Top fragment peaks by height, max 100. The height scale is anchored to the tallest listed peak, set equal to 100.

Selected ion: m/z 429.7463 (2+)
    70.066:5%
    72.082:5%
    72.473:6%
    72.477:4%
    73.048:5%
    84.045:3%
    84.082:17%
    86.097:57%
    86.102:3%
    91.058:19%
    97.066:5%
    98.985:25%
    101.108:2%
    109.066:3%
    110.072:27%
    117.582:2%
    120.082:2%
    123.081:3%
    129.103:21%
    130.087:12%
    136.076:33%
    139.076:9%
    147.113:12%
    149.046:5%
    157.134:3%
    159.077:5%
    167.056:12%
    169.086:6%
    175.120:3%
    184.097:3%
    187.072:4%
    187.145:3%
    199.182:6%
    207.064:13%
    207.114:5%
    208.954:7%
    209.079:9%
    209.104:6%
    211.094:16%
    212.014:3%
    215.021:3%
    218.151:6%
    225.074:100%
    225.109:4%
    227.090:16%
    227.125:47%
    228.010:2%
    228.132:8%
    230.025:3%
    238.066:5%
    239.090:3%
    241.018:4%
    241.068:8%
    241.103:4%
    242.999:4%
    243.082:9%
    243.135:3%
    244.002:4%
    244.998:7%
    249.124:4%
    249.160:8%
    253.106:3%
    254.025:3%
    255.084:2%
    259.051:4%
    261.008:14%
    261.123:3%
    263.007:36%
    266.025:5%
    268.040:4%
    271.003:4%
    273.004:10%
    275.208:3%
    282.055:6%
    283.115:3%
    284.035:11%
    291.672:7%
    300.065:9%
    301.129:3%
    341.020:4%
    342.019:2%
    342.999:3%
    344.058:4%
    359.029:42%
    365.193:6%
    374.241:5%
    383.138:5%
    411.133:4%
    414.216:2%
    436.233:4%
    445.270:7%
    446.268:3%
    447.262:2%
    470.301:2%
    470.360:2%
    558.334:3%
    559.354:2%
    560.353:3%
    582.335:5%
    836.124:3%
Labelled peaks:
72.082	imm V
84.082	imm K-NH3
86.097	imm L/I
101.108	imm K
110.072	imm H
129.103	y1-H2O
130.087	y1-NH3
136.076	imm Y
147.113	y1
218.151	y2
249.160	a2
291.672	y6^2
365.193	int. HAGV
374.241	y4
414.216	b3
582.335	y6
ID: LYHAGVAK (0.98)
Mods: none; Monoisotopic mass: 857.4759 Da; Intensity explained: 25%; Bonds covered: 5 of 7; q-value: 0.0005; Protein match: Small ribosomal subunit protein uS3 (rpsC, A0A0K2G9M2); Taxon: Nitrospira moscoviensis

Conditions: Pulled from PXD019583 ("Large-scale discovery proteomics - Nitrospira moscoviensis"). The origin of the sample is Nitrospira moscoviensis. The proteins had been digested by trypsin. Data acquired on Q Exactive.